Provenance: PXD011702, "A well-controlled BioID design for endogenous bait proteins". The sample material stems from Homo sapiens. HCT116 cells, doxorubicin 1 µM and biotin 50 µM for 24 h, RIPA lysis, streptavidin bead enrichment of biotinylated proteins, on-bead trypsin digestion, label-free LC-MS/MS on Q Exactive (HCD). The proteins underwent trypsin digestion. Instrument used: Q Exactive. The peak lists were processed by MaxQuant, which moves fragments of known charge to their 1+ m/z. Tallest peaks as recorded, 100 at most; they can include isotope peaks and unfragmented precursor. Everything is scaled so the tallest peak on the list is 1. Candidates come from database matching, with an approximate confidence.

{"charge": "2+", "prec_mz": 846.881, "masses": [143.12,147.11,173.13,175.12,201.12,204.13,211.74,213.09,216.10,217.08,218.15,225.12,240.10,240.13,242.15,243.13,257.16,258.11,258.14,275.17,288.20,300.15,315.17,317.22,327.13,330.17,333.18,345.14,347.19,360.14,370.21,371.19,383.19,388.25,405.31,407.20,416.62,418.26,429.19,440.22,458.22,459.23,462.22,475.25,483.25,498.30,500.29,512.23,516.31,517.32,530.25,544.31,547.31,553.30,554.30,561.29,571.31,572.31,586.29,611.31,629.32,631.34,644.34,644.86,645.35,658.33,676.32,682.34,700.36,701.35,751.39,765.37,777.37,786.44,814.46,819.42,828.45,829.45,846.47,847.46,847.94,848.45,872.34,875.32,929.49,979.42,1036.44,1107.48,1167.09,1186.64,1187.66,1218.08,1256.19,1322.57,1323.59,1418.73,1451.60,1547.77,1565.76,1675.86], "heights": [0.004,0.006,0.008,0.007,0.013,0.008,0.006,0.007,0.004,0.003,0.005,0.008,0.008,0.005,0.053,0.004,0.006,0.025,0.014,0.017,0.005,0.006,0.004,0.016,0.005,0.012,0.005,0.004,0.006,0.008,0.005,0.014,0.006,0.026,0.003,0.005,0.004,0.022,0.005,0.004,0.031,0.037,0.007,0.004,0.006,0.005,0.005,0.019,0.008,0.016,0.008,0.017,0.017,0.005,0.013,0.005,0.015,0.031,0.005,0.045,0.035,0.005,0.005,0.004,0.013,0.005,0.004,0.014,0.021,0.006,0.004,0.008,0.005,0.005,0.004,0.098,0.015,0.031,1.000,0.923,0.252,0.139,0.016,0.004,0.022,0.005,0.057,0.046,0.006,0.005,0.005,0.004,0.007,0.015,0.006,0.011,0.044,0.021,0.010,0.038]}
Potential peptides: {"LQESQAGSDTDVEEGK": 0.99}
Modifications: none
Share of listed intensity explained: 9%
Cleavages seen: 13 of 15
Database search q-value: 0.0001
Cleavage: one end was not made by the enzyme
Order not fixed by the main ion series: L1-Q2, S8-D9
Fragment ions: 147.11 y1+, 204.13 y2+, 216.10 int(AGS), 225.12 b2-NH3+, 242.15 b2+, 315.17 y3-H2O+, 333.18 y3+, 371.19 b3+, 440.22 b4-H2O+, 458.22 b4+, 462.22 y4+, 561.29 y5+, 586.29 b5+, 676.32 y6+, 777.37 y7+, 979.42 y9+, 1036.44 y10+, 1107.48 y11+, 1322.57 y13+, 1451.60 y14+